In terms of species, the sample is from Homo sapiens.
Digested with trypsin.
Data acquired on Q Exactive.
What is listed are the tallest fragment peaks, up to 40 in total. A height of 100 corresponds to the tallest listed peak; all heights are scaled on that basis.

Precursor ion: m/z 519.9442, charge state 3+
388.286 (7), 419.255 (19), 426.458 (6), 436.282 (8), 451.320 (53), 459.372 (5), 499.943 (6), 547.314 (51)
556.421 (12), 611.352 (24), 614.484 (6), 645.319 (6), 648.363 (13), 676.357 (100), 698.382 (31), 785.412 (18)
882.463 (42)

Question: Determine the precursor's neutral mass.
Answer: Multiplying (m/z − 1.00728) by 3 gives a neutral mass of 1556.811 Da.

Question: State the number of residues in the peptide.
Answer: 8 amino acid residues.

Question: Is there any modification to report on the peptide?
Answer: Yes, as follows: a TMTpro tag on the N-terminus, carbamidomethylation on C7 and a TMTpro tag on K8.

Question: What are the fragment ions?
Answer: y1 +K[+304.2071] at 451.320; y2 +C[+57.0215] at 611.352; y3 +S at 698.382; y4 +S at 785.412; y5 +P at 882.463; b1 +[+304.2071]-N at 419.255; b2 +Q at 547.314; b3 +E at 676.357; a3 at 648.363

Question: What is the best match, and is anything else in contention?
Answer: [+304.2071]-NQEPSSC[+57.0215]K[+304.2071]
Conf.: 99%

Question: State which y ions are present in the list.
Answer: y1, y2, y3, y4 and y5.